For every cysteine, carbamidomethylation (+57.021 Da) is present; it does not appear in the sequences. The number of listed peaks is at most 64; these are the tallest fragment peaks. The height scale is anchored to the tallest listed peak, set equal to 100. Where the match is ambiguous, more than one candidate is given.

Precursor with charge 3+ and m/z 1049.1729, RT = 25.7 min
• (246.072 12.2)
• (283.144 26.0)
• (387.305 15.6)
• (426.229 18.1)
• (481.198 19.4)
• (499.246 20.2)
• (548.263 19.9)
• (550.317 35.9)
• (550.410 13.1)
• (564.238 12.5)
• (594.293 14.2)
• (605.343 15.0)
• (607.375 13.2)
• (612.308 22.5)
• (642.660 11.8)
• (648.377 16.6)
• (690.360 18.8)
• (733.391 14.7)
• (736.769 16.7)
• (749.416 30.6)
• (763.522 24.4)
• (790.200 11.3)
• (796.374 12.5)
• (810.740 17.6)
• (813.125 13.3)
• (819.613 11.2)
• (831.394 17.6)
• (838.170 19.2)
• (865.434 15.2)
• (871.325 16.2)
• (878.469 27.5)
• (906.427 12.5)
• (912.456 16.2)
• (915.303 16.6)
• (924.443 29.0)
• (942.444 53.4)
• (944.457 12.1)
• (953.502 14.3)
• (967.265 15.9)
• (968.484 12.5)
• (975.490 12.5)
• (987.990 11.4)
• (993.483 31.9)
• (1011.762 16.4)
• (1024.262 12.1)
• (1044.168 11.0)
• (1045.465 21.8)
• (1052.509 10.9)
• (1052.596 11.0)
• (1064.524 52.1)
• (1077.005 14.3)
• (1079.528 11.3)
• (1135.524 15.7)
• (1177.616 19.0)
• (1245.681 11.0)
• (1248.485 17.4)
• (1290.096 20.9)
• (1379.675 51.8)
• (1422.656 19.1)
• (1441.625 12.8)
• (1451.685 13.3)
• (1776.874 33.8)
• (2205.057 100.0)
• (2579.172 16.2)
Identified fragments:
648.377: y6
749.416: y7
878.469: y8
993.483: y9
1064.524: y10
1177.616: y11
1379.675: y13
612.308: b5
942.444: b8
1451.685: b13
975.490: y9-H2O
944.457: y18-NH3++
987.990: y19-NH3++
481.198: b4-H2O
594.293: b5-H2O
796.374: b7-H2O
924.443: b8-H2O
2579.172: b24-H2O
283.144: a2
Proposed peptides:
  YFSTITTQPDSPIDSLSDLADETVVFGAR (0.90)
Calculated mass: 3144.5139 Da | Mass error: -5.4 ppm | Matched intensity: 37% | Bonds covered: 10 of 28 | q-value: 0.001 | Measured neutral mass: 3144.497 Da | Residues the ladder does not order: Y1-I5, T6-Q8, P9-I13, D14-L16, S17-D18, V24-R29

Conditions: This sample is of Halobacterium salinarum NRC-1 origin. Sample conditions: strain: NRC-1; material: cell envelope extract; extract: cell envelope proteins, tryptic digest. Enzymatic digestion was performed using trypsin. The mass spectrometer used for acquisition was maXis.